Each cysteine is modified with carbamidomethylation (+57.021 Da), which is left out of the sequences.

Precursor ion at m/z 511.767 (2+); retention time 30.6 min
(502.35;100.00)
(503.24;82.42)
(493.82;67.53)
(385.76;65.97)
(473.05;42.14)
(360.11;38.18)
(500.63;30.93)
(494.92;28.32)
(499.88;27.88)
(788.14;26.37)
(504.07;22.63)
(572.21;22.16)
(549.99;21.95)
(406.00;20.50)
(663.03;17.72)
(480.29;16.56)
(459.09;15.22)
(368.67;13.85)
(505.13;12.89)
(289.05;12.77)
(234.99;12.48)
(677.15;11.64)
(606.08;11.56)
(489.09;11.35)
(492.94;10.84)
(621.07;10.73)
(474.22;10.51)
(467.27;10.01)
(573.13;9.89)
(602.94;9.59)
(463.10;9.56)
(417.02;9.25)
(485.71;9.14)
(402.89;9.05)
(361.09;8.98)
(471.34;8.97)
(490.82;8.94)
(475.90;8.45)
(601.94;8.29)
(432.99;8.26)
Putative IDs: {"FSSEVIANR": "95%"}
Mods: none
Share of listed intensity explained: 38%
Neutral mass: 1021.519 Da
Fragment assignments:
p-H2O++ 502.35
y4 473.05
y3 360.11
y7 788.14
y5 572.21
b5 549.99
b6 663.03
y2 289.05
b2 234.99
y4 13C 474.22
y5 13C 573.13
y3 13C 361.09
b4-H2O 432.99

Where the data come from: Protease used: trypsin. For these spectra the fragmentation method was CID. Low-resolution MS/MS; allow 0.5 m/z on fragment masses.